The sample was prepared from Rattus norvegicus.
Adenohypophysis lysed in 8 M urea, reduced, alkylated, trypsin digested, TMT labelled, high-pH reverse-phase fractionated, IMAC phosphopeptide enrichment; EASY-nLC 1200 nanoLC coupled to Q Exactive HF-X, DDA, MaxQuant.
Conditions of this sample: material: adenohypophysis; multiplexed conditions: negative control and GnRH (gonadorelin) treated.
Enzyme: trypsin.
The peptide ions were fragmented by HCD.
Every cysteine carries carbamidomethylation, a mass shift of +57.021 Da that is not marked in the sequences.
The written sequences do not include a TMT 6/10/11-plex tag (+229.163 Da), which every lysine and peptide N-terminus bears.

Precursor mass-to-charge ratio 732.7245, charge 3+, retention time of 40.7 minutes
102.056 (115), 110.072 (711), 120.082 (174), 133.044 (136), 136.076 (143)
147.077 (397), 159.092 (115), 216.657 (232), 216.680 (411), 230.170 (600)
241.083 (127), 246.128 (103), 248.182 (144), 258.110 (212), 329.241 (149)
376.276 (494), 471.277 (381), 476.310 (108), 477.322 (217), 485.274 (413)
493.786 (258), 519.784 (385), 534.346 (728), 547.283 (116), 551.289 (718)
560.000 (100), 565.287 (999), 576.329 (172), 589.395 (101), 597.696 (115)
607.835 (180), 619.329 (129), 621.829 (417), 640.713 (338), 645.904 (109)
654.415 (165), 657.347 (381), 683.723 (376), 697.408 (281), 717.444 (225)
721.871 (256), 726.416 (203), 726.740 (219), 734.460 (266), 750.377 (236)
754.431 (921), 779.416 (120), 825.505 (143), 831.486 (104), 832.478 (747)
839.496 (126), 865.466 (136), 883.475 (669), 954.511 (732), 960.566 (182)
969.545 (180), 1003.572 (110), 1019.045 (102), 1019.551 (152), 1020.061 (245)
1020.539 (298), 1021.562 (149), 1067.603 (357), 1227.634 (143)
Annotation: 376.276: y1 +K, 477.322: y2 +T, 534.346: y3 +G, 697.408: y4 +Y, 754.431: y5 +G, 883.475: y6 +E, 954.511: y7 +A, 1067.603: y8 +L, 1227.634: y9 +C, 329.241: b1 +V, 476.310: b2 +F, 589.395: b3 +L, 717.444: b4 +Q, 832.478: b5 +D, 969.545: b6 +H, 485.274: b6²⁺, 565.287: b7²⁺ +C, 621.829: b8²⁺ +L, 657.347: b9²⁺ +A, 721.871: b10²⁺ +E, 750.377: b11²⁺ +G, 865.466: y6-H2O, 258.110: AEG internal, 102.056: Imm-E, 110.072: Imm-H, 120.082: Imm-F, 133.044: Imm-C(cam), 136.076: Imm-Y, 230.170: tag ion
Likeliest peptide: VFLQDHCLAEGYGTK (confidence 0.99)
Elemental formula: C93[13C]8H156N22[15N]2O28S
Monoisotopic mass: 2195.1451 Da
Error: +3.0 ppm
Explained intensity: 59%
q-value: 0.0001